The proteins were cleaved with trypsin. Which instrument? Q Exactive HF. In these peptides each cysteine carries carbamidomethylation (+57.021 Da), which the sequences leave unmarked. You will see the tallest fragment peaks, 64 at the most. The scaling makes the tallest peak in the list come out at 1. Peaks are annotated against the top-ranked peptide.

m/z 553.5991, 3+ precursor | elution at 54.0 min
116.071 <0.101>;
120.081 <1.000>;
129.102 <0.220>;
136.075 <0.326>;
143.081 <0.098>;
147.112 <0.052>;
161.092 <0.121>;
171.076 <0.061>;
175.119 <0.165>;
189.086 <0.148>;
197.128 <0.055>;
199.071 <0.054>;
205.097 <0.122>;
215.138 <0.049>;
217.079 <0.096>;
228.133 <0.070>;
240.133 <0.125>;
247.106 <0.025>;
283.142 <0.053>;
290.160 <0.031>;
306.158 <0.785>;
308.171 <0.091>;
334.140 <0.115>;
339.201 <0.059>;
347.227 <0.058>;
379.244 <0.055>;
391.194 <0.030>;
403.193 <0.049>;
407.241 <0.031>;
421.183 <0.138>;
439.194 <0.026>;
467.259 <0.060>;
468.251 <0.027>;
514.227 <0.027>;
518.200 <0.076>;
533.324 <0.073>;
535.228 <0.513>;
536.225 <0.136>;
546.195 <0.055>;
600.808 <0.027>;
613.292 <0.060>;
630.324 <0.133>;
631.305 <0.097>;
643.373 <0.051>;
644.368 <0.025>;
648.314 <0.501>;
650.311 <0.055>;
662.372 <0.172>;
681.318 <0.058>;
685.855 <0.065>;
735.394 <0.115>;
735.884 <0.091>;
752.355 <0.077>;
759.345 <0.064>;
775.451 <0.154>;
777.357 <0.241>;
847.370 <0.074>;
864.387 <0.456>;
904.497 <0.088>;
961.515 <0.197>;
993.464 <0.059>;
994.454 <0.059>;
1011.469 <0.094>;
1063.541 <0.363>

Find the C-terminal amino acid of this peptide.
R = arginine.

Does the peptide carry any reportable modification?
None to report.

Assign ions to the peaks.
120.081 (Imm-F), 306.158 (y2), 535.228 (y4), 648.314 (y5), 864.387 (y7), 136.075 (Imm-Y), 777.357 (y6), 175.119 (y1), 421.183 (y3), 630.324 (b5-H2O), 240.133 (b2-H2O), 631.305 (b5-NH3), 1011.469 (b8), 518.200 (y4-NH3), 847.370 (y7-NH3), 228.133 (internal VQ), 759.345 (y6-H2O), 467.259 (b4-H2O), 993.464 (b8-H2O), 994.454 (b8-NH3), 339.201 (b3-H2O), 391.194 (internal VQY), 468.251 (b4-NH3), 439.194 (internal QYF)

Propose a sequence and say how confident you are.
EKVQYFSELNDMR
ID confidence: confident
Close rivals: none found

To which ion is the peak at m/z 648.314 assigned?
The identity of the m/z 648.314 peak is y5: the last 5 residues (LNDMR), charge 1+.

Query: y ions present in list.
y1, y2, y3, y4, y5, y6 and y7.

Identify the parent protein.
Myosin heavy chain, muscle (A0A7M7PYU5), residues 1279 to 1291; it is shared, with other genes numbering 29.